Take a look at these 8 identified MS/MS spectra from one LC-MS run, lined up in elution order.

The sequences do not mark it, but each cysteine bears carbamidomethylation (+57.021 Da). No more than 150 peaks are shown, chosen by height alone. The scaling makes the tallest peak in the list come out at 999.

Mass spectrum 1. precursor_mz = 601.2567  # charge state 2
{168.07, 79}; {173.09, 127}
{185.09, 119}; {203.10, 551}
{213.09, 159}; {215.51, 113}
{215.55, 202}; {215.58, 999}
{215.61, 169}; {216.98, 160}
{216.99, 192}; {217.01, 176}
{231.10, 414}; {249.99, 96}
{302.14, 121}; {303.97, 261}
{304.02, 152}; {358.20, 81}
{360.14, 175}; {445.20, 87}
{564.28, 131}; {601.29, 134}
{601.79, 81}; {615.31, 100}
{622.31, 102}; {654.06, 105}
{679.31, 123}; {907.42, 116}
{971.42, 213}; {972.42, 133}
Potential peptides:
1. TEEYDAQAM(ox)K (strong)
Bonds covered: 4 of 9
Neutral mass: 1200.499 Da
Order not fixed by the main ion series: T1-E2, A6-K10
Matched peaks:
ion	m/z
y5	564.28
y6 +D	679.31
y8 +EY	971.42
b2 +TE	231.10
b3 +E	360.14
y6-CH4SO	615.31
y8-CH4SO	907.42
b2-H2O	213.09
a2	203.10
y8 isotope	972.42

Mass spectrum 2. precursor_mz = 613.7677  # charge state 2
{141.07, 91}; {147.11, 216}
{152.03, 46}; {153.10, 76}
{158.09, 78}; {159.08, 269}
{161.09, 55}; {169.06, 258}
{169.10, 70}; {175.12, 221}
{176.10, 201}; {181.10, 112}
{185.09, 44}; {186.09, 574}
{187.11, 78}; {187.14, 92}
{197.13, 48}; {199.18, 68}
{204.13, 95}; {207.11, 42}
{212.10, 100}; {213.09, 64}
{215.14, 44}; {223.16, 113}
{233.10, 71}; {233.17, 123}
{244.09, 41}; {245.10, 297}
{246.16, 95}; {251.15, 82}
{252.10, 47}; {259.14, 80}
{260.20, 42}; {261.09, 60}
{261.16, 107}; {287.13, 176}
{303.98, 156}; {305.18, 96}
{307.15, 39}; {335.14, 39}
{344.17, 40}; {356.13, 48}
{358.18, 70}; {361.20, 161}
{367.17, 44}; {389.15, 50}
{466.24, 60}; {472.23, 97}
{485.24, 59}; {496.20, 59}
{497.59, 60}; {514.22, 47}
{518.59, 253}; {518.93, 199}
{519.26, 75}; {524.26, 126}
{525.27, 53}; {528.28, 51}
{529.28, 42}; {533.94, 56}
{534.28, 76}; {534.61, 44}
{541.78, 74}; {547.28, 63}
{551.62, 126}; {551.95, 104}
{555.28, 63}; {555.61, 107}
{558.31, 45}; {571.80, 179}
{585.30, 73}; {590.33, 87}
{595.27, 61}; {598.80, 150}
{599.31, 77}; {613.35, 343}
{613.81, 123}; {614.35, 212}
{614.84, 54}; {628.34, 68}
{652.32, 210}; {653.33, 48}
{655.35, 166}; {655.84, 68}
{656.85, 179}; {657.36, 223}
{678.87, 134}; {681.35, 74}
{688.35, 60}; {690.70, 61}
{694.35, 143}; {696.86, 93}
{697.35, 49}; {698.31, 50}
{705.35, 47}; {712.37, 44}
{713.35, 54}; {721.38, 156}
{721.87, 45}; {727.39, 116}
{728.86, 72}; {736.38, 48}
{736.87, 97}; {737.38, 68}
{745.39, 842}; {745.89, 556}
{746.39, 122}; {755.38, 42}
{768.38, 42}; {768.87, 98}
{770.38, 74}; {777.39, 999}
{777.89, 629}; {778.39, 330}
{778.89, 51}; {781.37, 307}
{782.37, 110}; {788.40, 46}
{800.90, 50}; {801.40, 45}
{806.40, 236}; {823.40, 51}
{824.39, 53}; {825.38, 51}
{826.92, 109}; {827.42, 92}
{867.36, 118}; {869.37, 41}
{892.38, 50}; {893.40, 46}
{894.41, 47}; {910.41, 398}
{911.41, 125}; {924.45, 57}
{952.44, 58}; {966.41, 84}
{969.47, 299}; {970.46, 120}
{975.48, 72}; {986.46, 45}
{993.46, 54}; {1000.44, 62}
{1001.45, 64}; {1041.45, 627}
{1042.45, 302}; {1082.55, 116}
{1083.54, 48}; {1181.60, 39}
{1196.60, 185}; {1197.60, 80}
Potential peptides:
1. GQMEEQYWR (very strong)
Bonds covered: 7 of 8
Neutral mass: 1225.521 Da
Order not fixed by the main ion series: G1-Q2
Matched peaks:
ion	m/z
y1 +R	175.12
y2 +W	361.20
y3 +Y	524.26
y4 +Q	652.32
y5 +E	781.37
y6 +E	910.41
y7 +M	1041.45
b2 +GQ	186.09
y2-NH3	344.17
b2-NH3	169.06
a2	158.09
y3 isotope	525.27
y4 isotope	653.33
y5 isotope	782.37
y6 isotope	911.41
y7 isotope	1042.45
Further peaks fit a co-eluting peptide: TGQPM(ox)INLYTDRETGK, 3+, precursor 613.97. Ions: y1 147.11, b2 159.08, y2 204.13, b3 287.13, y3 305.18, y5 590.33, y6 705.35, y7 806.40, y8 969.47, y9 1082.55, y10 1196.60

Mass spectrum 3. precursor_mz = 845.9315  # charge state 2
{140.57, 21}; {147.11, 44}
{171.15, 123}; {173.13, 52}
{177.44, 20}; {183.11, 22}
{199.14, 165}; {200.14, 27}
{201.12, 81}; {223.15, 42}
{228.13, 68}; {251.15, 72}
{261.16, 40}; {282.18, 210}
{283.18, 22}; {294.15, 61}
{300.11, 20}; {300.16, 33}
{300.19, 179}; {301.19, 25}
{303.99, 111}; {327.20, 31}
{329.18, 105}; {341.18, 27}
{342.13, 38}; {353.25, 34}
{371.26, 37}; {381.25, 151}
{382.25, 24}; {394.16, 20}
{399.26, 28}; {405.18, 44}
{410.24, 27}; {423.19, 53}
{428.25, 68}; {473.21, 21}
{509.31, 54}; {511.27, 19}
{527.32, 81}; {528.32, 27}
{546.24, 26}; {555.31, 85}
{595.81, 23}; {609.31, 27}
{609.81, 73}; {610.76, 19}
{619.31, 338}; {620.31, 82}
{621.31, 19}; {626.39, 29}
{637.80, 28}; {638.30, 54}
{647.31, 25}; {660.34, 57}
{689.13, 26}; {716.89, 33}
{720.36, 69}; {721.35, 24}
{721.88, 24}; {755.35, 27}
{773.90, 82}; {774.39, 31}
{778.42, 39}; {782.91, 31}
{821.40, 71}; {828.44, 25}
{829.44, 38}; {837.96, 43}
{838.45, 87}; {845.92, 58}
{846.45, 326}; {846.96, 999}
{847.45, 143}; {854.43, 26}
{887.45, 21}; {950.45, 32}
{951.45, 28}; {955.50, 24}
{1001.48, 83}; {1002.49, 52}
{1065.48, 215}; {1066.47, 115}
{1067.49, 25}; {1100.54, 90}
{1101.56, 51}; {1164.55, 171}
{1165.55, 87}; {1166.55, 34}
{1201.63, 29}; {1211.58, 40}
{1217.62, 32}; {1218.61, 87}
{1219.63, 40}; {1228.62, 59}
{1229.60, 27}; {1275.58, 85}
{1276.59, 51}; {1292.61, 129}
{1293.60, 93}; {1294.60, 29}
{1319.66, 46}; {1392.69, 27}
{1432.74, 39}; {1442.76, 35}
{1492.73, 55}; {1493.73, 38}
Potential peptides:
1. VVTVQVDETTPVEM(ox)K (very strong)
Bonds covered: 12 of 14
Neutral mass: 1689.848 Da
Order not fixed by the main ion series: P11-V12
Matched peaks:
ion	m/z
y1 +K	147.11
y2 +M(ox)	294.15
y3 +E	423.19
y5 +PV	619.31
y6 +T	720.36
y7 +T	821.40
y8 +E	950.45
y9 +D	1065.48
y10 +V	1164.55
y11 +Q	1292.61
y13 +TV	1492.73
b2 +VV	199.14
b3 +T	300.19
b4 +V	399.26
b5 +Q	527.32
b6 +V	626.39
y3-H2O	405.18
y5-CH4SO	555.31
y9-CH4SO	1001.48
y10-CH4SO	1100.54
y11-NH3	1275.58
y11-H2O++	637.80
y11-NH3++	638.30
b3-H2O	282.18
b4-H2O	381.25
b5-H2O	509.31
a2	171.15
a4	371.26
VT-CO internal	173.13
VT-H2O internal	183.11
VT internal	201.12
VQ internal	228.13
TTP internal	300.16
VQV internal	327.20
TVQ internal	329.18
VTVQ internal	428.25
b3-H2O isotope	283.18
b3 isotope	301.19
b5 isotope	528.32
y9-CH4SO isotope	1002.49
y10-CH4SO isotope	1101.56
y10 isotope	1165.55
y10 2nd isotope	1166.55
y11-NH3 isotope	1276.59
y11 isotope	1293.60
y11 2nd isotope	1294.60
y13 isotope	1493.73

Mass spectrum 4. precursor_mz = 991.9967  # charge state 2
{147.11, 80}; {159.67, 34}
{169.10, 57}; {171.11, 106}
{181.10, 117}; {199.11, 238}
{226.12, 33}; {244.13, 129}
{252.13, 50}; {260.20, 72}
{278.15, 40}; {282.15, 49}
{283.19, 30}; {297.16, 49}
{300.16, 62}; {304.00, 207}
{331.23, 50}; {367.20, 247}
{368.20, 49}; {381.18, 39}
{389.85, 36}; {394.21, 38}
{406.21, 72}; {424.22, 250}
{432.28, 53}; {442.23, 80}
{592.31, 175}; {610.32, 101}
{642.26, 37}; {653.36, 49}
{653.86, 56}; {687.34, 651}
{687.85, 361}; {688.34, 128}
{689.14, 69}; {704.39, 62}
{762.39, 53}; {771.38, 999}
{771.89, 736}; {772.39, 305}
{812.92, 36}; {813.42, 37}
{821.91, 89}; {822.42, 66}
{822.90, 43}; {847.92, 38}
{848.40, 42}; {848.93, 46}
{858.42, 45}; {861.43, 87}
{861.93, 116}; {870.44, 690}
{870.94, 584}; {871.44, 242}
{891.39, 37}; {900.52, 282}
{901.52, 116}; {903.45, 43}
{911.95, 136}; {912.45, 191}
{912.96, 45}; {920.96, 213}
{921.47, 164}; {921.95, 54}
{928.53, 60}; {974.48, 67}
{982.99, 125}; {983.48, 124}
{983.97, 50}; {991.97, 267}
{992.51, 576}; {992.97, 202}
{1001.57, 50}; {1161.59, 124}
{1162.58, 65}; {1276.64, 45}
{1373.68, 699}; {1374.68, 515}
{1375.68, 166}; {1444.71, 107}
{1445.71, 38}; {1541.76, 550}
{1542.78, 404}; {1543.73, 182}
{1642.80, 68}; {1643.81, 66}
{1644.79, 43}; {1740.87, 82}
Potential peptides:
1. AATPTPAPDCTPVNSATALK (very strong)
Bonds covered: 14 of 19
Neutral mass: 1981.979 Da
Order not fixed by the main ion series: P8-D9, P12-V13, N14-A16
Matched peaks:
ion	m/z
y1 +K	147.11
y2 +L	260.20
y3 +A	331.23
y4 +T	432.28
y7 +NSA	704.39
y9 +PV	900.52
y10 +T	1001.57
y11 +C	1161.59
y13 +PD	1373.68
y13++	687.34
y14 +A	1444.71
y15 +P	1541.76
y15++	771.38
y16 +T	1642.80
y16++	821.91
y17++ +P	870.44
y18++ +T	920.96
b3 +AAT	244.13
b5 +PT	442.23
b7 +PA	610.32
y15-H2O++	762.39
y17-H2O++	861.43
y17-NH3++	861.93
y18-H2O++	911.95
y18-NH3++	912.45
b3-H2O	226.12
b5-H2O	424.22
b7-H2O	592.31
prec-H2O++	982.99
PA internal	169.10
TP-CO internal	171.11
TP-H2O internal	181.10
TP internal	199.11
TPT-H2O internal	282.15
TPT internal	300.16
PTPA internal	367.20
PAPD internal	381.18
PTPA internal isotope	368.20
y13++ isotope	687.85
y13++ 2nd isotope	688.34
y15++ isotope	771.89
y15++ 2nd isotope	772.39
y17++ isotope	870.94
y17++ 2nd isotope	871.44
y9 isotope	901.52
y18++ isotope	921.47
prec-H2O++ isotope	983.48
y13 isotope	1374.68
y13 2nd isotope	1375.68
y14 isotope	1445.71
y15 isotope	1542.78
y16 isotope	1643.81

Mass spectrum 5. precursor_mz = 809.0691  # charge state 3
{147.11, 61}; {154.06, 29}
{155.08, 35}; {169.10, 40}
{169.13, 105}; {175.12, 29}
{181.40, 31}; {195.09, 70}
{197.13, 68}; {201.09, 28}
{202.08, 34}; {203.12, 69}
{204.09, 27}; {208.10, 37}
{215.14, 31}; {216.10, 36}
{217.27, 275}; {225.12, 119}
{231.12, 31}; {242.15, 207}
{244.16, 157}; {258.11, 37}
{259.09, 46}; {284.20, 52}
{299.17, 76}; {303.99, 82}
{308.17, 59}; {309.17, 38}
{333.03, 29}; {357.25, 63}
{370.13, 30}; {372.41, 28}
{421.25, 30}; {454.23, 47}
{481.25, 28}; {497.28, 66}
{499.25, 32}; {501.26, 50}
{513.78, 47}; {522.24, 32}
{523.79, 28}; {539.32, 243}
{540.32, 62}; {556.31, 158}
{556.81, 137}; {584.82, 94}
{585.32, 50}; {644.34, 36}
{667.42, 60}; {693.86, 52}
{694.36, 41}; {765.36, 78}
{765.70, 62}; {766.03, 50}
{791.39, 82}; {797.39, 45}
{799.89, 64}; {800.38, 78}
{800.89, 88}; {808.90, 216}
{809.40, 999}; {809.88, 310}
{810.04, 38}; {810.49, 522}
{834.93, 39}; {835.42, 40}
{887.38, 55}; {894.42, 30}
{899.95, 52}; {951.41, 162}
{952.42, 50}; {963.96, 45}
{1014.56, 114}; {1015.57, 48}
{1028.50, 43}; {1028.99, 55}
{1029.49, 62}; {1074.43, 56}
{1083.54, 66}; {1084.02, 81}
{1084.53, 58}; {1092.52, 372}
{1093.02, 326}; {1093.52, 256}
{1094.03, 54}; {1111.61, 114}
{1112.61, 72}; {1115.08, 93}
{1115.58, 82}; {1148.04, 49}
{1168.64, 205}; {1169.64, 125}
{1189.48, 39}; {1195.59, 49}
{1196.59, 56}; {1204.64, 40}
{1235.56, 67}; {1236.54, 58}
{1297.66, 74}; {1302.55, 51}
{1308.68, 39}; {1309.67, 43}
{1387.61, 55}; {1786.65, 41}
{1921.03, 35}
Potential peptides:
1. LQGAEEEEELEGPPSYKPPTPK (strong)
Bonds covered: 13 of 21
Neutral mass: 2424.185 Da
Order not fixed by the main ion series: L1-Q2, E8-L10, P14-Y16, P18-T20
Matched peaks:
ion	m/z
y1 +K	147.11
y2 +P	244.16
y5 +PPT	539.32
y6 +K	667.42
y9 +PSY	1014.56
y10 +P	1111.61
y10++	556.31
y11 +G	1168.64
y11++	584.82
y12 +E	1297.66
y15++ +EEL	834.93
y17++ +EE	963.96
y18++ +E	1028.50
y20++ +GA	1092.52
b2 +LQ	242.15
b3 +G	299.17
b5 +AE	499.25
y20-NH3++	1084.02
y21-NH3++	1148.04
b2-NH3	225.12
b5-H2O	481.25
GP internal	155.08
AE internal	201.09
GAE internal	258.11
EE internal	259.09
y5 isotope	540.32
y10++ isotope	556.81
y11++ isotope	585.32
y9 isotope	1015.57
y20++ isotope	1093.02
y20++ 2nd isotope	1093.52
y20++ 3rd isotope	1094.03
y10 isotope	1112.61
y11 isotope	1169.64

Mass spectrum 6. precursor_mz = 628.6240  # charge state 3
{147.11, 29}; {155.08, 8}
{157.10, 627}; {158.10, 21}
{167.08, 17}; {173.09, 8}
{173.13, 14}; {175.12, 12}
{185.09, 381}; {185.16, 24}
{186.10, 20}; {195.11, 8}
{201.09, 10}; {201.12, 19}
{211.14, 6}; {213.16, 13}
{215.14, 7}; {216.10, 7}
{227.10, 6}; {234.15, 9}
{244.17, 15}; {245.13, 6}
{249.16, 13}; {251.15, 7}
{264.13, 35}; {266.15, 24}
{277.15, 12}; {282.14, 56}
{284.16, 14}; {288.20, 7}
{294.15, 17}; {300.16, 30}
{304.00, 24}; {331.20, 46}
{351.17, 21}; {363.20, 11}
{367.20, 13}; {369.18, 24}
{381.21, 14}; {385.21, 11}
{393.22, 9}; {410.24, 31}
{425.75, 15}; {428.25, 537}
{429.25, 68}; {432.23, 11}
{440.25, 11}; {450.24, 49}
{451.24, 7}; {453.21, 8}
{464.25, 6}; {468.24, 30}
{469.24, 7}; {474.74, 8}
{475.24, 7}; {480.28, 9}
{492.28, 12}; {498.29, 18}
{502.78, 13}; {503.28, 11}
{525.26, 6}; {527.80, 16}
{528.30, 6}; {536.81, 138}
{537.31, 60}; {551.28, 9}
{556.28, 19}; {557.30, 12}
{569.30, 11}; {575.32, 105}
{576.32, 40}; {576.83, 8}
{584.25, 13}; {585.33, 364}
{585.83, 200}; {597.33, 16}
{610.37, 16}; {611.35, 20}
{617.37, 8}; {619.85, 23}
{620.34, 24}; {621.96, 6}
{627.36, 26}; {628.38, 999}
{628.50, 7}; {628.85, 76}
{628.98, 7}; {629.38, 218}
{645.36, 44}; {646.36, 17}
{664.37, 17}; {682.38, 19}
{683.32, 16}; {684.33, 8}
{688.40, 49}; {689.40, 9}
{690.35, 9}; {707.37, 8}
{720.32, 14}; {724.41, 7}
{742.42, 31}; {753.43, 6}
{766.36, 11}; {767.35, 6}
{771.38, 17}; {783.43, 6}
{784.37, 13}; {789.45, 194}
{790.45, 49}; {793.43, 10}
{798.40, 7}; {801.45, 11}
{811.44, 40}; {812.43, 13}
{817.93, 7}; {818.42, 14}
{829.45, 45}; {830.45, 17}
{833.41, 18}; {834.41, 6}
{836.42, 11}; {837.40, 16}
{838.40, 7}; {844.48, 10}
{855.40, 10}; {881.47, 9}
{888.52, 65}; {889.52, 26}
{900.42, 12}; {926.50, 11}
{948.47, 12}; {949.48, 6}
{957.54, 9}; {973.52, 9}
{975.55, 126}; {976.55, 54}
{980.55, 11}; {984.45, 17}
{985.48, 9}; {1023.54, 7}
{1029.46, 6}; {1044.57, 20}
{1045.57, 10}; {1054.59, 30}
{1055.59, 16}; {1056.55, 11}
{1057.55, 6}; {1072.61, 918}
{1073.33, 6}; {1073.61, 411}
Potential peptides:
1. DLSHMVTAEESQYVM(ox)K (strong)
Bonds covered: 12 of 15
Neutral mass: 1882.850 Da
Order not fixed by the main ion series: D1-H4
Matched peaks:
ion	m/z
y1 +K	147.11
y2 +M(ox)	294.15
y3 +V	393.22
y4 +Y	556.28
y5 +Q	684.33
y6 +S	771.38
y7 +E	900.42
y8 +E	1029.46
b4	453.21
b5 +M	584.25
b6 +V	683.32
b7 +T	784.37
b8 +A	855.40
b9 +E	984.45
y5-CH4SO	620.34
y6-CH4SO	707.37
y7-CH4SO	836.42
b7-H2O	766.36
b8-H2O	837.40
a2	201.12
Further peaks fit a co-eluting peptide: SPPSVTLFPPSK, 2+, precursor 628.85. Ions: b2 185.09, y2 234.15, b3 282.14, y3 331.20, b4 369.18, y4 428.25, b5 468.24, b6 569.30, y5 575.32, b7 682.38, y6 688.40, y7 789.45, b8 829.45, y8 888.52, b9 926.50, y9 975.55, y10 1072.61

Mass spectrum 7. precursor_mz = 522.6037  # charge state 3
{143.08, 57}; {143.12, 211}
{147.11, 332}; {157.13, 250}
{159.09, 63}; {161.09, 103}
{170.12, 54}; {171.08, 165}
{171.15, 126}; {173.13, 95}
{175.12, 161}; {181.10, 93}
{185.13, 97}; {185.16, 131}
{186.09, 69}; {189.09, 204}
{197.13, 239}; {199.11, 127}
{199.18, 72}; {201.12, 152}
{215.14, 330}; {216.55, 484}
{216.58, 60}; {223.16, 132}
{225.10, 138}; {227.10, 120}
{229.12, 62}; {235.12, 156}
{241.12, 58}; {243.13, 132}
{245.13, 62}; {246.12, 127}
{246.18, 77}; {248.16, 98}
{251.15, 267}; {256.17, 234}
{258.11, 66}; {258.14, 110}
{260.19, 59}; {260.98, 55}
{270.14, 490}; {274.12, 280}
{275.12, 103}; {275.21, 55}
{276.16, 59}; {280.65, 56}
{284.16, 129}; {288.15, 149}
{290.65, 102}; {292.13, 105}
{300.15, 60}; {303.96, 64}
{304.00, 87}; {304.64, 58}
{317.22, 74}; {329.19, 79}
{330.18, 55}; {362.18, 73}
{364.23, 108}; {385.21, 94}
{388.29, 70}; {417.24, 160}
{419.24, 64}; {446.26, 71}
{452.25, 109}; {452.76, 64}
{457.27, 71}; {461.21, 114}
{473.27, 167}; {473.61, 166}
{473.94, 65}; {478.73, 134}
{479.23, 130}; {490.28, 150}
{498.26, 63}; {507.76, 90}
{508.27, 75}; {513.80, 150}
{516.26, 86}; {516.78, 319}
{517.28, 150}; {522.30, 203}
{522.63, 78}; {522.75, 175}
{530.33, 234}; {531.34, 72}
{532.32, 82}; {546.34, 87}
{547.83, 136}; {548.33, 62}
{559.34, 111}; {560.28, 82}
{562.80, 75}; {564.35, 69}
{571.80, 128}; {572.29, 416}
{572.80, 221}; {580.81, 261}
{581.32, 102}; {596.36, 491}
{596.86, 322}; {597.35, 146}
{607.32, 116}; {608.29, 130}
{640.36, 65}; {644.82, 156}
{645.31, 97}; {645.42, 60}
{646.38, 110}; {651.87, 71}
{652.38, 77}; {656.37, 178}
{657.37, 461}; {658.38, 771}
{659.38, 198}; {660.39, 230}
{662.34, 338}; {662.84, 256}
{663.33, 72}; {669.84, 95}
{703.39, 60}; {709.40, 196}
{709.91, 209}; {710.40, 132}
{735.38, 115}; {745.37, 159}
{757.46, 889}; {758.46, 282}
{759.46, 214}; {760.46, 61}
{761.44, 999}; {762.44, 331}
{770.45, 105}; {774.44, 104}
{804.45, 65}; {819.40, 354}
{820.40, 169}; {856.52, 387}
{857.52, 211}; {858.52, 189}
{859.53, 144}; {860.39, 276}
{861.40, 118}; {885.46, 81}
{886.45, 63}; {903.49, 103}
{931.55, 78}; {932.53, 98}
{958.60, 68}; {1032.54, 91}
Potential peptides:
1. ELYQEATRLWEK (strong)
Bonds covered: 6 of 11
Neutral mass: 1564.789 Da
Order not fixed by the main ion series: E1-L2, A6-W10
Matched peaks:
ion	m/z
y1 +K	147.11
y2 +E	276.16
y7	903.49
y7++	452.25
y8 +E	1032.54
y8++	516.78
y9++ +Q	580.81
y10++ +Y	662.34
b2 +EL	243.13
y2-H2O	258.14
y8-H2O++	507.76
y9-H2O++	571.80
y9-NH3++	572.29
a2	215.14
immonium W	159.09
y7++ isotope	452.76
y8-H2O++ isotope	508.27
y8++ isotope	517.28
y9-NH3++ isotope	572.80
y10++ isotope	662.84

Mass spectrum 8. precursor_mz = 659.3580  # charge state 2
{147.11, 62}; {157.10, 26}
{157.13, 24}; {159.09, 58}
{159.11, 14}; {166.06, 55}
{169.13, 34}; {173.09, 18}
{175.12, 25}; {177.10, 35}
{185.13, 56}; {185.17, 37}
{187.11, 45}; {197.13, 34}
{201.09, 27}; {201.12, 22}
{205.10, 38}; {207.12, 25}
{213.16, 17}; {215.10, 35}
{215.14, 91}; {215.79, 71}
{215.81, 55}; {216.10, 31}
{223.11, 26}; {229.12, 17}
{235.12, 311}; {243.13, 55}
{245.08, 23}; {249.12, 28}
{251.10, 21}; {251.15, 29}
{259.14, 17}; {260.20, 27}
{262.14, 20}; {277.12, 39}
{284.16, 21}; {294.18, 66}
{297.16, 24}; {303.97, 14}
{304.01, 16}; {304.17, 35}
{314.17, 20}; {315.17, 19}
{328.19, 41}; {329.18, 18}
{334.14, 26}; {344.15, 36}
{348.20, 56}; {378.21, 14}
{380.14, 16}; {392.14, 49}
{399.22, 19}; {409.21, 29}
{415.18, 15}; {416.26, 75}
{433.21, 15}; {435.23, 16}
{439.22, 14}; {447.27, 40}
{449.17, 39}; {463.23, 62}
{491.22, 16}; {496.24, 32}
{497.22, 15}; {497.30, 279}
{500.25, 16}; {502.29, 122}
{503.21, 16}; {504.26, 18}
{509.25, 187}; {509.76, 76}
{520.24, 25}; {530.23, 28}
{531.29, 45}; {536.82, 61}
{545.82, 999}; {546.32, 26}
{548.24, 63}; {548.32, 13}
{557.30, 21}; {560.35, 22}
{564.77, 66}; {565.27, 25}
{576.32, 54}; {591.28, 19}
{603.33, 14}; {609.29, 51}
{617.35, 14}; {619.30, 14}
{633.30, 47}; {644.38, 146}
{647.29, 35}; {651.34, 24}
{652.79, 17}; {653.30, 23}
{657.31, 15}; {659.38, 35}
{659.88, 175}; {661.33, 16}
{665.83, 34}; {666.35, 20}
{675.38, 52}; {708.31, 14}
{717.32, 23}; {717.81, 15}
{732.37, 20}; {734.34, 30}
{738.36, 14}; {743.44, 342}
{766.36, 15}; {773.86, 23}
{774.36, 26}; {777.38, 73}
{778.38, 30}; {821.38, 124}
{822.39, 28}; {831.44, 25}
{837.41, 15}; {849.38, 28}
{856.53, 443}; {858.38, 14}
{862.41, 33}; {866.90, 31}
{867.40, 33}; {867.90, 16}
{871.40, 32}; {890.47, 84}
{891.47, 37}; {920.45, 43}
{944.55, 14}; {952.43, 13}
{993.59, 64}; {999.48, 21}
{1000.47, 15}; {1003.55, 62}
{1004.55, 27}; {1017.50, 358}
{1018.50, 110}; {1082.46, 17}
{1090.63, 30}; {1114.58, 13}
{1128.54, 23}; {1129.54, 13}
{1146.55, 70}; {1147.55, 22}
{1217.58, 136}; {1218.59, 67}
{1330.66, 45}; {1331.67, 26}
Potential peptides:
1. VSQLLCLEDIK (strong)
Bonds covered: 8 of 10
Neutral mass: 1316.701 Da
Order not fixed by the main ion series: V1-S2, E8-D9
Matched peaks:
ion	m/z
y1 +K	147.11
y2 +I	260.20
y4 +ED	504.26
y5 +L	617.35
y6 +C	777.38
y7 +L	890.47
y8 +L	1003.55
b2 +VS	187.11
b3 +Q	315.17
y9-NH3	1114.58
y9-H2O++	557.30
b3-H2O	297.16
a2	159.11
y7 isotope	891.47
y8 isotope	1004.55
Further peaks fit a co-eluting peptide: VGFEDVIAEPVSTHSFDK, 3+, precursor 659.66. Ions: b2 157.10, y2 262.14, b3 304.17, y3 409.21, b4 433.21, y4 496.24, b5 548.24, y5 633.30, y6 734.34, y7 821.38, y8 920.45, y9 1017.50, y10 1146.55, y11 1217.58, y12 1330.66

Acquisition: organism=Bos taurus. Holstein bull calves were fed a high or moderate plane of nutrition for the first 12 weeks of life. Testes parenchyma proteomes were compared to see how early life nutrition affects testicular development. The sample: material: testes parenchyma. Enzyme used for proteolysis: trypsin. Recorded with HCD fragmentation (instrument: Q Exactive).